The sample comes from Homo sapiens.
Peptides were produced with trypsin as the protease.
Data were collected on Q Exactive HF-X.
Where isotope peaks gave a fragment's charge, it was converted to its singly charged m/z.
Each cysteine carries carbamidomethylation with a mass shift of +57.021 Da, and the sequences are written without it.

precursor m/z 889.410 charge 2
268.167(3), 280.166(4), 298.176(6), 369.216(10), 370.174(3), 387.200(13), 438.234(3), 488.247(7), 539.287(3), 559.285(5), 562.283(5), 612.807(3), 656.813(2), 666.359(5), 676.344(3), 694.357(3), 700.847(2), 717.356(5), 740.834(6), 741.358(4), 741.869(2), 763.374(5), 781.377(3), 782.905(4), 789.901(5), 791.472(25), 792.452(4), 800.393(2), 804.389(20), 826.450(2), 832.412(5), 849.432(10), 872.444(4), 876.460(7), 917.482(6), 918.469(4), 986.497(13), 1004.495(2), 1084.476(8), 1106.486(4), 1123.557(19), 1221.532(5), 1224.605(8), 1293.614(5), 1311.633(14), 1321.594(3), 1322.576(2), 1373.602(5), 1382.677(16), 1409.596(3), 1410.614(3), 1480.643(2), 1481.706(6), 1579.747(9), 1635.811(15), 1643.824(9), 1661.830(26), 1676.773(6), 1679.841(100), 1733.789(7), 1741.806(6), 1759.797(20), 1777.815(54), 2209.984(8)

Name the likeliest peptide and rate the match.
TPVASTHS[Phospho]ISSAATPDR
Reliability: confident, 99%

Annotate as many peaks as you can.
268.167 → PVA internal
280.166 → b(3)-H2O
298.176 → b(3)
369.216 → b(4)
370.174 → y(3)-NH3
387.200 → y(3)
438.234 → b(5)-H2O
488.247 → y(4)
539.287 → b(6)-H2O
559.285 → y(5)
562.283 → y(11)-H3PO4²⁺
612.807 → y(12)-H3PO4²⁺
666.359 → a(7)
676.344 → b(7)-H2O
694.357 → b(7)
717.356 → y(7)
740.834 → y(14)²⁺
763.374 → b(8)-H3PO4
789.901 → y(16)-H3PO4²⁺
804.389 → y(8)
876.460 → b(9)-H3PO4
917.482 → y(9)
986.497 → y(10)-H3PO4
1084.476 → y(10)
1123.557 → y(11)-H3PO4
1221.532 → y(11)
1224.605 → y(12)-H3PO4
1311.633 → y(13)-H3PO4
1322.576 → y(12)
1373.602 → b(14)-H2O
1382.677 → y(14)-H3PO4
1409.596 → y(13)
1480.643 → y(14)
1676.773 → y(16)
1777.815 → precursor

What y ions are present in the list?
y3, y4, y5, y7, y8, y9, y10, y11, y12, y13, y14 and y16.

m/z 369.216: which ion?
For m/z 369.216, the assignment is b(4): the first 4 residues (TPVA), charge 1+.